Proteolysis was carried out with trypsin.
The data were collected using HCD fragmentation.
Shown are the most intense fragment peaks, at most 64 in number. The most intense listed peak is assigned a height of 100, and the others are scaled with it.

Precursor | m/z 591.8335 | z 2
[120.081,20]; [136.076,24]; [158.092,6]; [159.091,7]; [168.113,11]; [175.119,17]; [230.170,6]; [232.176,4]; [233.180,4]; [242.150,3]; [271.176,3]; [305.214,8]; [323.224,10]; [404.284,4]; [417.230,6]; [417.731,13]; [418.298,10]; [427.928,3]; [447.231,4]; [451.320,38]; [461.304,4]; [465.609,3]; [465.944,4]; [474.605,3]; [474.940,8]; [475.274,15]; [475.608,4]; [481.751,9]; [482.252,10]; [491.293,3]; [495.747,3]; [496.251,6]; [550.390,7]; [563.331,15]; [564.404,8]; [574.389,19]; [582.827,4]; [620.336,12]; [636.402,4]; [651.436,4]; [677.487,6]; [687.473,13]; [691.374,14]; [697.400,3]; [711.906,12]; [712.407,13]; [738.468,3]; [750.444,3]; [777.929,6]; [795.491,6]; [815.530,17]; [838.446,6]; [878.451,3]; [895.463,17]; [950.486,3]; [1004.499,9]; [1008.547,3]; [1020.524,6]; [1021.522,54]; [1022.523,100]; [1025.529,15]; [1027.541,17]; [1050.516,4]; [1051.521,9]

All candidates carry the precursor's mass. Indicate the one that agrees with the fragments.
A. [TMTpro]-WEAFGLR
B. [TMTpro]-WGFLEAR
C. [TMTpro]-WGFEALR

Option A. Matched fragment ions of the b and y series: 8 for A, 3 for B and 4 for C.

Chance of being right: 0.95
What each peak is: 175.119 y1; 563.331 y5; 491.293 b1; 620.336 b2; 691.374 b3; 838.446 b4; 895.463 b5; 1008.547 b6; 158.092 y1-NH3; 271.176 y2-NH3; 582.827 p-H2O²⁺; 120.081 imm(F); 159.091 imm(W); 305.214 whole tag